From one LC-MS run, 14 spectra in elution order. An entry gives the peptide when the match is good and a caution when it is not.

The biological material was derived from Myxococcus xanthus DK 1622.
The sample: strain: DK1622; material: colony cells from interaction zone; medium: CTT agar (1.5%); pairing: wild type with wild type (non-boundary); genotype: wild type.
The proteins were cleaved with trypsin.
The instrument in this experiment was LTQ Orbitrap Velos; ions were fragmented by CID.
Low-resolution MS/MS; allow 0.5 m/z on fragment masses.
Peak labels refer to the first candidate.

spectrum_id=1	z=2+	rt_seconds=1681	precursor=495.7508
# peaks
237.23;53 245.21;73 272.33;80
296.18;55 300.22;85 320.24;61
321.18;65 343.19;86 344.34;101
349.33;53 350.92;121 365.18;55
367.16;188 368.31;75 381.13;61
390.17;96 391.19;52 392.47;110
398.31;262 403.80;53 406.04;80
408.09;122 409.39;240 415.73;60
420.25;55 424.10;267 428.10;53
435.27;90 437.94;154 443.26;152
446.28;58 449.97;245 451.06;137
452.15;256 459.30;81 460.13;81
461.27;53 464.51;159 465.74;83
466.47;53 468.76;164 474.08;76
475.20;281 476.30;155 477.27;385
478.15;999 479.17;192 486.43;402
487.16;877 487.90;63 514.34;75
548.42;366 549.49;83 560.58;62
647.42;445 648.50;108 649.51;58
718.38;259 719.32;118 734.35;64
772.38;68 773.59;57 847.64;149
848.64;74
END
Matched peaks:
y4: 390.17
y5: 477.27
y6: 548.42
y7: 647.42
b4: 344.34
b5: 443.26
b6: 514.34
y5-H2O: 459.30
precursor-H2O(2+): 487.16
y6+i: 549.49
y7+i: 648.50
Peptide call: TGGQVASASGR
Est. probability: 65%

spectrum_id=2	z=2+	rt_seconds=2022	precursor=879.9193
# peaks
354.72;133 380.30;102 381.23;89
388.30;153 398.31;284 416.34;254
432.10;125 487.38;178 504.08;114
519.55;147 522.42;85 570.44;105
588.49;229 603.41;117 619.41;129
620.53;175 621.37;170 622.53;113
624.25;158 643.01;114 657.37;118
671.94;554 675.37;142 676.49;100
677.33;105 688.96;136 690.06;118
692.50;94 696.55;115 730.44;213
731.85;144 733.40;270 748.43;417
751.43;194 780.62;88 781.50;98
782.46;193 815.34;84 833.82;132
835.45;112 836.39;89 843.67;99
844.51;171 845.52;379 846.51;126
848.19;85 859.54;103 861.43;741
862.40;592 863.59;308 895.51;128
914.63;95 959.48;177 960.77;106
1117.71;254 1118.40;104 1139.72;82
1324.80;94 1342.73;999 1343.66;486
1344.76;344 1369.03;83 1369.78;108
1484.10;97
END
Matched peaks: none made
Peptide call: unassigned

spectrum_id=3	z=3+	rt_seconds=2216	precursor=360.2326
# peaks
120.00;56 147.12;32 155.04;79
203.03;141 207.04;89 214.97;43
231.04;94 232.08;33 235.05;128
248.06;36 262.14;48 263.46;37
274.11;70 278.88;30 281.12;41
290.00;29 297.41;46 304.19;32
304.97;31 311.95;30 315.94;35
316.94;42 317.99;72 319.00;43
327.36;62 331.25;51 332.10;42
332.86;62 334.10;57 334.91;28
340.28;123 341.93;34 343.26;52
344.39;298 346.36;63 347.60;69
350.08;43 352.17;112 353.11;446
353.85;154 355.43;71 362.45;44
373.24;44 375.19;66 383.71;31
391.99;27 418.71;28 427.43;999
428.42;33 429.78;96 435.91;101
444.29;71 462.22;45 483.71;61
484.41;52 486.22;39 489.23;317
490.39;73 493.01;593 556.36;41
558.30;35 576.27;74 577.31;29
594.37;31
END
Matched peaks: none made
Peptide call: no reliable match

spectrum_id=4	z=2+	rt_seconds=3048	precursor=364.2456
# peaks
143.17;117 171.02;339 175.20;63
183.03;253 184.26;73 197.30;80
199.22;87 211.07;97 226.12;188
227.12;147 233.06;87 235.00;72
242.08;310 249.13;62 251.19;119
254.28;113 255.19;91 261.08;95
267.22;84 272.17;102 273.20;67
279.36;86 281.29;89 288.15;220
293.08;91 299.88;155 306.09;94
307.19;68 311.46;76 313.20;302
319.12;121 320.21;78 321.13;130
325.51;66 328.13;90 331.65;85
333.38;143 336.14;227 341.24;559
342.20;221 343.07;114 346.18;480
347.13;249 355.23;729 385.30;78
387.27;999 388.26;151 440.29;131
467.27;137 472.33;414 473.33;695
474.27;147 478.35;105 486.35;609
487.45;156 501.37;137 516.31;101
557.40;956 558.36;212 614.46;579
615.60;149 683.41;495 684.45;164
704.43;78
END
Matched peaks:
y1: 175.20
y2: 288.15
y3: 387.27
y4: 486.35
y5: 557.40
y5(2+): 279.36
y6: 614.46
b2: 171.02
b3: 242.08
b4: 341.24
b5: 440.29
a2: 143.17
precursor-H2O(2+): 355.23
y3+i: 388.26
y4+i: 487.45
y5+i: 558.36
y6+i: 615.60
Peptide call: LGAVVLR
Est. probability: 95%
Mods: none | Matched intensity: 47% | Backbone bonds with an ion: 6 of 6

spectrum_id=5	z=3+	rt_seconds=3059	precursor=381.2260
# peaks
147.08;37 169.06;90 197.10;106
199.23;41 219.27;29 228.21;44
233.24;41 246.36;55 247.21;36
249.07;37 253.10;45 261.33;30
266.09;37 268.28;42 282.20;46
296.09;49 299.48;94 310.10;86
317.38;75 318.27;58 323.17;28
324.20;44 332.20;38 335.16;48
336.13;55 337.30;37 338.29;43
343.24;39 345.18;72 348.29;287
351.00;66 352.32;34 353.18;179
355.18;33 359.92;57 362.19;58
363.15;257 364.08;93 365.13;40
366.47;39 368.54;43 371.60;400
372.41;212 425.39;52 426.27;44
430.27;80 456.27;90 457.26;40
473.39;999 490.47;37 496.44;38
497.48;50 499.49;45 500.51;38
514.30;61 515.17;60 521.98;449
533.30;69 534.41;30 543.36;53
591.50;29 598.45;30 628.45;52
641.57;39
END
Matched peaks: none made
Peptide call: unidentified

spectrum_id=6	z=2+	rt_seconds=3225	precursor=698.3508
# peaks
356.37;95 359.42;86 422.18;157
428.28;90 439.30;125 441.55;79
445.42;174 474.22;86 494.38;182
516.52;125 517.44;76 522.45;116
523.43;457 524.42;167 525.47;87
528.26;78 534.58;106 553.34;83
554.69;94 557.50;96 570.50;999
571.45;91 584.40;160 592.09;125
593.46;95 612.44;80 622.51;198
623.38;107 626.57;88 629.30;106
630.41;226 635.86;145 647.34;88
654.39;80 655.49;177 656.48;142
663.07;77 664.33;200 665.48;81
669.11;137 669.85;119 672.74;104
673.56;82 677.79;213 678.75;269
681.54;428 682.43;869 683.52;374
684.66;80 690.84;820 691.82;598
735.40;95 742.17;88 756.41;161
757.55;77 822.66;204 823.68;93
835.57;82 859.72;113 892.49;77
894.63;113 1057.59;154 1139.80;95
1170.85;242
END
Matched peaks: none made
Peptide call: unidentified

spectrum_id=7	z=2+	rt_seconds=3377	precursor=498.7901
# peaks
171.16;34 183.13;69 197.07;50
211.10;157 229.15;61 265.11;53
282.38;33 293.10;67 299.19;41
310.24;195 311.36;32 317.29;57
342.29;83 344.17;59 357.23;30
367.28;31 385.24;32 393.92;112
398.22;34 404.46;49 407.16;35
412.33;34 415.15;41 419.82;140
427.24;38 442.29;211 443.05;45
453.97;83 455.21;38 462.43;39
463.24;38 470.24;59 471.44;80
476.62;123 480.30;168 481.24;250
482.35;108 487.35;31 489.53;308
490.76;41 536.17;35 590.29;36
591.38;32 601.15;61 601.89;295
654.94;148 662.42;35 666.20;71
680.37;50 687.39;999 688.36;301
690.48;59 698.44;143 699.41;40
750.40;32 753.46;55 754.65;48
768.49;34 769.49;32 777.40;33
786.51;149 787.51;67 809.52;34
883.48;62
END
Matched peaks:
y3: 317.29
y6: 590.29
y7: 687.39
y8: 786.51
y8(2+): 393.92
y9: 883.48
y9(2+): 442.29
b2: 211.10
b3: 310.24
b7: 680.37
y3-H2O: 299.19
y8-H2O: 768.49
b7-H2O: 662.42
a2: 183.13
precursor-H2O(2+): 489.53
y7+i: 688.36
y8+i: 787.51
Peptide call: LPVPGTDGLK
Est. probability: 85%
Mods: none | Matched intensity: 48% | Backbone bonds with an ion: 5 of 9

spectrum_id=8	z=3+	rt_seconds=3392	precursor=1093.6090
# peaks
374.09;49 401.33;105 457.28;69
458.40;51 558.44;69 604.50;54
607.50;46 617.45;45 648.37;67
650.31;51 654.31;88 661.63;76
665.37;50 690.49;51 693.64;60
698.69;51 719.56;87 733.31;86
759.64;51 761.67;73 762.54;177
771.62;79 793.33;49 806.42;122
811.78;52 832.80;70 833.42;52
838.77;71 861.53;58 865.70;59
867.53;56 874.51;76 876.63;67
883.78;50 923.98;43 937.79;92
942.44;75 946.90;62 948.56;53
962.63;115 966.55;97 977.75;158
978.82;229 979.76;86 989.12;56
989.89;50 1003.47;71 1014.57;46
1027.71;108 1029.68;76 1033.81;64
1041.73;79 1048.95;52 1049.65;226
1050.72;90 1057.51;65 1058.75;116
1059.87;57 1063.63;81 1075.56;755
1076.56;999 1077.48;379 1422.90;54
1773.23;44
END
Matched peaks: none made
Peptide call: none found

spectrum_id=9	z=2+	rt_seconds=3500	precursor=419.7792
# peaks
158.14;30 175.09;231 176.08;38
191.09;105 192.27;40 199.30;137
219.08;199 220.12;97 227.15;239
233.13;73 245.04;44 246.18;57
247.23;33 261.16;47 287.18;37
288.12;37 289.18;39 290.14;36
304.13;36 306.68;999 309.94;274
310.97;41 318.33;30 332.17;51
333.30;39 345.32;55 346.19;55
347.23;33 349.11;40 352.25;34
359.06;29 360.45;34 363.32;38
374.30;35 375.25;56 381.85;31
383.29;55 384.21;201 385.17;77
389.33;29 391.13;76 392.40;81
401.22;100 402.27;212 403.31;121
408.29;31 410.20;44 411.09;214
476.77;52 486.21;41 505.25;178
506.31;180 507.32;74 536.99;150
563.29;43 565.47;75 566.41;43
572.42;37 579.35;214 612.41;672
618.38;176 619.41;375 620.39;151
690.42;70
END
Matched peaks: none made
Peptide call: not identified

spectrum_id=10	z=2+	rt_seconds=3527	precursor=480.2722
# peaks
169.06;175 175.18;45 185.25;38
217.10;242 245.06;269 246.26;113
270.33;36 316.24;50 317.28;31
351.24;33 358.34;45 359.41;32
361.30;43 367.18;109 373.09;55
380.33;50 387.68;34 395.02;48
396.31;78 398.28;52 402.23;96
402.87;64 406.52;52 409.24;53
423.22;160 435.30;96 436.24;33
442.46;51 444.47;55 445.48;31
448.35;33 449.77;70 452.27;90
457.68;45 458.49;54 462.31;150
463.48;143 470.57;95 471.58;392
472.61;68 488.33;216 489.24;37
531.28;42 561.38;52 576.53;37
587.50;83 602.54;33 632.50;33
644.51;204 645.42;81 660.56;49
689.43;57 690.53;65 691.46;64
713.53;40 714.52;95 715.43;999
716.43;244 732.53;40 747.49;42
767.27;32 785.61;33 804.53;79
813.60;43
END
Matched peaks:
y1: 175.18
y3: 402.23
y5: 602.54
y6: 715.43
b2: 245.06
b6: 714.52
a2: 217.10
precursor-H2O(2+): 471.58
y6+i: 716.43
Peptide call: DELLSRAR
Est. probability: 75%

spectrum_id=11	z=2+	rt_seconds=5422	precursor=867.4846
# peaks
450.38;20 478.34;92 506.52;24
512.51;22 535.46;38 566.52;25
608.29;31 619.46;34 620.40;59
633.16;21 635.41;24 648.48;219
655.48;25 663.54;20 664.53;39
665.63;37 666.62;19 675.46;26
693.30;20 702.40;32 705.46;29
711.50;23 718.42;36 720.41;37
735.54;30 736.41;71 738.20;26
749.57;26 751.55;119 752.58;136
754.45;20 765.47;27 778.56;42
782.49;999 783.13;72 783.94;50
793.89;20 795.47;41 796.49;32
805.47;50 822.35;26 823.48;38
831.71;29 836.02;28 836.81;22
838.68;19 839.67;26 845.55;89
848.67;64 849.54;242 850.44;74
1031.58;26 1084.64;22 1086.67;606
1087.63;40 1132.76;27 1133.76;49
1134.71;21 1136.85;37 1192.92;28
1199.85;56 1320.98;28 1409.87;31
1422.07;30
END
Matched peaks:
y6: 675.46
y11: 1086.67
y12: 1199.85
y14: 1409.87
y16(2+): 782.49
b6: 535.46
b7: 648.48
a10: 845.55
y11+i: 1087.63
Peptide call: GLPGPLLPGAGEWGATLK
Est. probability: 35%

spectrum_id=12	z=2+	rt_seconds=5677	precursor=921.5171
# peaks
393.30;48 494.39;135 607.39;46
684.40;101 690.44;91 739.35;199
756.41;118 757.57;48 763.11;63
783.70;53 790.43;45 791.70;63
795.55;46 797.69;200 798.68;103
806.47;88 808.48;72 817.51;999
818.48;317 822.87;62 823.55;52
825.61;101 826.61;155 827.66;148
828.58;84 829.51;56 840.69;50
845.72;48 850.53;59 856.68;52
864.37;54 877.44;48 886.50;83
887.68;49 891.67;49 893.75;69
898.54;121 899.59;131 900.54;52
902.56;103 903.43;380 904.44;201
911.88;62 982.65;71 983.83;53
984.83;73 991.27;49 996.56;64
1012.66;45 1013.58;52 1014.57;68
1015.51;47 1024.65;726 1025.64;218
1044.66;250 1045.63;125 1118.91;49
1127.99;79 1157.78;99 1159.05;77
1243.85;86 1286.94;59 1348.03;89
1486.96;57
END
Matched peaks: none made
Peptide call: none found

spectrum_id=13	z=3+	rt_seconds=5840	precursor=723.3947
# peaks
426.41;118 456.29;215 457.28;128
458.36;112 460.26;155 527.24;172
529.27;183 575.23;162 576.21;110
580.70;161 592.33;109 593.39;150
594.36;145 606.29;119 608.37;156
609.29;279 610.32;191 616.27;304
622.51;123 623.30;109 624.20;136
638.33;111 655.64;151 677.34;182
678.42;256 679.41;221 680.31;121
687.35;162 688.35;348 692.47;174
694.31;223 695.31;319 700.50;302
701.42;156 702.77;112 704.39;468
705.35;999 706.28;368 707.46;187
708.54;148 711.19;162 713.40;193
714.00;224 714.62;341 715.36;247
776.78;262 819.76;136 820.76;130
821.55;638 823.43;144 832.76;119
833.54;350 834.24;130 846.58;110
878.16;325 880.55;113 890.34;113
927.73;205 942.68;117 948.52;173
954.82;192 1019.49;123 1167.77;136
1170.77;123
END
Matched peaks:
y5: 529.27
y12(2+): 678.42
y13(2+): 714.00
y18(2+): 942.68
y6-H2O: 608.37
b12(2+) or y6-NH3: 609.29
Peptide call: RAGATADVARFTVEPPAPSVR
Est. probability: 30%
Lower-ranked matches: VLDEAKVEHRLALTGEYPK [5%]
Different peptides fit this precursor.

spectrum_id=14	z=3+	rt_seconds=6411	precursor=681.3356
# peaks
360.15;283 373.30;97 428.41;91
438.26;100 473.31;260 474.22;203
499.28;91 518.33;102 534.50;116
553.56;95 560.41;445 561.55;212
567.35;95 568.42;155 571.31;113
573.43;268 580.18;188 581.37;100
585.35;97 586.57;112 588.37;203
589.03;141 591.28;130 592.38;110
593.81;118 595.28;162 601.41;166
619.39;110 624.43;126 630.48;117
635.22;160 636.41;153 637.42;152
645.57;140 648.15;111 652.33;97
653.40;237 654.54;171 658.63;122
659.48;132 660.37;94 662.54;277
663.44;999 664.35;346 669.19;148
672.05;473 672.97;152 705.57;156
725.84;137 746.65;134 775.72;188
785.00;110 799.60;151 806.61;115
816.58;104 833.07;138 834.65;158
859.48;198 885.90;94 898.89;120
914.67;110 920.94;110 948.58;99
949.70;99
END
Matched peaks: none made
Peptide call: unidentified